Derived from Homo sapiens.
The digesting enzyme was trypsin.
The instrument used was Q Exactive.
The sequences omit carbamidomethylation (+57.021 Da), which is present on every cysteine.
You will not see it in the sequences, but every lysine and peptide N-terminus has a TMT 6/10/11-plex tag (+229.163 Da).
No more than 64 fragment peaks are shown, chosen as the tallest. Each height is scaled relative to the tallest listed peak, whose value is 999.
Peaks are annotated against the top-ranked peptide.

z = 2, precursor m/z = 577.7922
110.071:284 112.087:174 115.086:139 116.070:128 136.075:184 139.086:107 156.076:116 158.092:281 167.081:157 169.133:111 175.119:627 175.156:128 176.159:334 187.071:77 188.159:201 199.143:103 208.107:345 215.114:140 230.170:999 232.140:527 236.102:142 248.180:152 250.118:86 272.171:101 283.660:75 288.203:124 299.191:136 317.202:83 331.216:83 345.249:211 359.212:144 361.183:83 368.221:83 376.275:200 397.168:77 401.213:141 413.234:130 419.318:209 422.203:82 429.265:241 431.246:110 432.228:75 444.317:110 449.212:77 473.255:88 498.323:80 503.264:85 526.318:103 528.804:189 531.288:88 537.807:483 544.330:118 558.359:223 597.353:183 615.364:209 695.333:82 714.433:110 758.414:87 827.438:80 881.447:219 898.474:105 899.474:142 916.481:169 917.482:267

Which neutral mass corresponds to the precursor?
By the relation M = (m/z − 1.00728) × 2, M is 1153.570 Da.

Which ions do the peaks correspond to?
175.119 y1
232.140 y2
361.183 y3
531.288 y5
758.414 y7
397.168 b1
695.333 b4
158.092 y1-NH3
215.114 y2-NH3
413.234 b2-H3PO4
526.318 b3-H3PO4
597.353 b4-H3PO4
528.804 prec-H3PO4^2
112.087 imm R-NH3
230.170 tag ion

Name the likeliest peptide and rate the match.
- S[Phospho]NIAVEGR (very high)

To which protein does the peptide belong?
DENN domain-containing protein 1A (DENND1A, Q8TEH3), residues 510 to 517.

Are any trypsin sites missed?
None present.